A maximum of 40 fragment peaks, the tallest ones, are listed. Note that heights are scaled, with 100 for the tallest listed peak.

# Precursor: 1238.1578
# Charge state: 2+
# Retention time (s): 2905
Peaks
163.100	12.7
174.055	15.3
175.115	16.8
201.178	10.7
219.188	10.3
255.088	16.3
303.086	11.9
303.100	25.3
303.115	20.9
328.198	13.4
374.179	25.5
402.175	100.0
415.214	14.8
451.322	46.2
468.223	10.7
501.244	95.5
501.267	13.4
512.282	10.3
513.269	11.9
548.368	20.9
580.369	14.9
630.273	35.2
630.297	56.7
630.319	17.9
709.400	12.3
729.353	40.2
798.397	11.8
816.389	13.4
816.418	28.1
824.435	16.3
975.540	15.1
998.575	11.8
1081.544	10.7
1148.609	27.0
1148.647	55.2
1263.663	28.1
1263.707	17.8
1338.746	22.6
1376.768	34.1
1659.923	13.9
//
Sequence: (ac)-MEVVEVSPSVLDPNLDEEK(itraq8)
Reliability: 99%
Lower-ranked matches: -
Molecular formula: C100[13C]7H175N24[15N]O39S
Theoretical neutral mass: 2474.2405 Da
Precursor error: +24.5 ppm
Matched intensity: 51%
Bond coverage: 13 of 18
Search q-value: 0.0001
Assigned peaks:
451.322: y1
580.369: y2
709.400: y3
824.435: y4
1148.609: y7
1263.663: y8
174.055: b1
303.100: b2
402.175: b3
501.244: b4
630.273: b5
729.353: b6
816.389: b7
1081.544: b10-H2O
374.179: a3

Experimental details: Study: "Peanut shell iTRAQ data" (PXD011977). The sample analysed here came from Arachis hypogaea. Sample conditions: run type: fraction series; material: shell; extract: high-pH reversed-phase peptide fraction; itraq channels: mixed treatment conditions. The peptides result from digestion with trypsin. The data come from TripleTOF 5600.